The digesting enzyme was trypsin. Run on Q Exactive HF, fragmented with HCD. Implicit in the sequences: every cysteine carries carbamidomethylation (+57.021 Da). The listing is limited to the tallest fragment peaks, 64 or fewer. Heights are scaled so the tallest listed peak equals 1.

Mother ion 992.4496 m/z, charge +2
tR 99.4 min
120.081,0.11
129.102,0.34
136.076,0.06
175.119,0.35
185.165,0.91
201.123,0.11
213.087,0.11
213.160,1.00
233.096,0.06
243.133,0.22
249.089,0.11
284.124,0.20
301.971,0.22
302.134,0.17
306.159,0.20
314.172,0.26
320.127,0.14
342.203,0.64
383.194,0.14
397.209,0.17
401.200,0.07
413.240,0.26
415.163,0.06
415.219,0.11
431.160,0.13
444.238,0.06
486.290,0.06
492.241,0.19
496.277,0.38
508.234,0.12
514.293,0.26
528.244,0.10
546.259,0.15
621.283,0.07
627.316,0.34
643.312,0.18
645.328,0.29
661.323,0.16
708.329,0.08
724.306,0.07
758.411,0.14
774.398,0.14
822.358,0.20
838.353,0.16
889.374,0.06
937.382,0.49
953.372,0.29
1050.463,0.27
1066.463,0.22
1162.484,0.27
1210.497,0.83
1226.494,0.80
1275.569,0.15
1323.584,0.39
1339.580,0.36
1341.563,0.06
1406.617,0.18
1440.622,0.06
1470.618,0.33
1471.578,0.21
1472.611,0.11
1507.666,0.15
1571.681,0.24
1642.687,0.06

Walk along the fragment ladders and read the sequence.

Charge 2+ and m/z 992.4496 put the neutral mass of the precursor at 1982.885 Da.

y series (read from the C-terminus; start 19.018, water plus a proton):
y1 175.119: +156.101 = R
y2 306.159: +131.040 = M
y3 492.241: +186.082 = W
y4 621.283: +129.042 = E
y6 822.358: +201.075 = a gap that fits N + S (order open)
y7 937.382: +115.024 = D
y8 1050.463: +113.081 = L/I
y9 1210.497: +160.034 = C(+57.02)
y10 1323.584: +113.087 = L/I
y11 1470.618: +147.034 = M(+15.99)
y12 1571.681: +101.063 = T
Taking the last y ion from MH+ leaves 412.21 = a gap, left open

b series (read from the N-terminus; start 1.007, a proton):
b2 213.160: +212.153 = a gap that fits L/I + V (order open)
b3 342.203: +129.043 = E
b4 413.240: +71.037 = A
b5 514.293: +101.053 = T
b6 661.323: +147.030 = M(+15.99)
b7 774.398: +113.075 = L/I

These steps get as far as <gap 212.153>EATM(+15.99)LCLD<gap 201.075>EWMR, leaving the gaps open. Leu and Ile weigh the same, so both are written L.

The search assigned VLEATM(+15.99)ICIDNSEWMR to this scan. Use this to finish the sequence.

Gap 212.153 -> VL (212.152)
Gap 201.075 -> NS (201.075)
The peptide's calculated mass is 1982.890 Da.

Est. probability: 0.85
Next best: VLEATMICIDNSEWM(+15.99)R (confidence 0.10)
Identified fragments, taking the likeliest candidate:
* 175.12 = y(1)
* 185.17 = a(2)
* 213.16 = b(2)
* 243.13 = LE internal
* 249.09 = TM(+15.99) internal
* 284.12 = EAT-H2O internal
* 302.13 = EAT internal
* 306.16 = y(2)
* 314.17 = LEA internal
* 320.13 = ATM(+15.99) internal
* 342.20 = b(3)
* 413.24 = b(4)
* 415.22 = LEAT internal
* 486.29 = a(5)
* 492.24 = y(3)
* 496.28 = b(5)-H2O
* 514.29 = b(5)
* 621.28 = y(4)
* 643.31 = b(6)-H2O
* 661.32 = b(6)
* 774.40 = b(7)
* 822.36 = y(6)
* 937.38 = y(7)
* 1050.46 = y(8)
* 1210.50 = y(9)
* 1323.58 = y(10)
* 1406.62 = y(11)-CH4SO
* 1470.62 = y(11)
* 1507.67 = y(12)-CH4SO
* 1571.68 = y(12)
* 1642.69 = y(13)